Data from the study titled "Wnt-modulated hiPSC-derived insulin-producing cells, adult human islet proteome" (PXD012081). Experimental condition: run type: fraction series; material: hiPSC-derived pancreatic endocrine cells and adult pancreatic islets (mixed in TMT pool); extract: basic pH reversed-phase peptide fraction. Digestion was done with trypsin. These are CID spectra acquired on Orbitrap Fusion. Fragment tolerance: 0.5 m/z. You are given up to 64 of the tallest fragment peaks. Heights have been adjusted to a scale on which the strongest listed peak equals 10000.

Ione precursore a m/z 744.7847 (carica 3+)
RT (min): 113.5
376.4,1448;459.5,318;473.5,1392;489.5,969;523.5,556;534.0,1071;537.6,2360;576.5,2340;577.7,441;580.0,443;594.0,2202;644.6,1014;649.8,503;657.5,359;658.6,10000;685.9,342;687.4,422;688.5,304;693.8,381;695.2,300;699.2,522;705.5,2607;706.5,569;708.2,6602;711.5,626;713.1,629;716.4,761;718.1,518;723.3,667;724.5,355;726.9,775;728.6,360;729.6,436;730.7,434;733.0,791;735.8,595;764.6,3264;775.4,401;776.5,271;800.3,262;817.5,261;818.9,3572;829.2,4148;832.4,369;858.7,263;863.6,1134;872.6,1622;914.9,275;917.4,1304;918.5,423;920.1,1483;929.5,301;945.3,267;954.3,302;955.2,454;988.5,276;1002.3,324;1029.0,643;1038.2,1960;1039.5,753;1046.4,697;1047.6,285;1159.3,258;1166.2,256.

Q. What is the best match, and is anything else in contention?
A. (+229.16)-K(+229.16)TQEQLEVLESLK(+229.16), 0.99

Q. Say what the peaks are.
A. 376.4 is y1, 459.5 is y6^2+, 473.5 is b4^2+, 489.5 is y2, 537.6 is b5^2+, 576.5 is y3, 577.7 is y3 13C, 594.0 is b6^2+, 644.6 is y9^2+, 658.6 is b7^2+, 705.5 is y4, 706.5 is y4 13C, 708.2 is b8^2+, 764.6 is b9^2+, 818.9 is y5, 829.2 is b10^2+, 863.6 is b11-H2O^2+, 872.6 is b11^2+, 920.1 is b12-H2O^2+

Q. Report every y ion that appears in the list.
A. y1, y2, y3, y4, y5, y6 and y9.

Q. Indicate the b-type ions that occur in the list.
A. b4, b5, b6, b7, b8, b9, b10 and b11.

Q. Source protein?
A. Huntingtin-interacting protein 1 (HIP1, O00291), residues 527 to 539.

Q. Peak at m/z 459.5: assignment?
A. Peak m/z 459.5 -> y6^2+: the last 6 residues (VLESLK), charge 2+.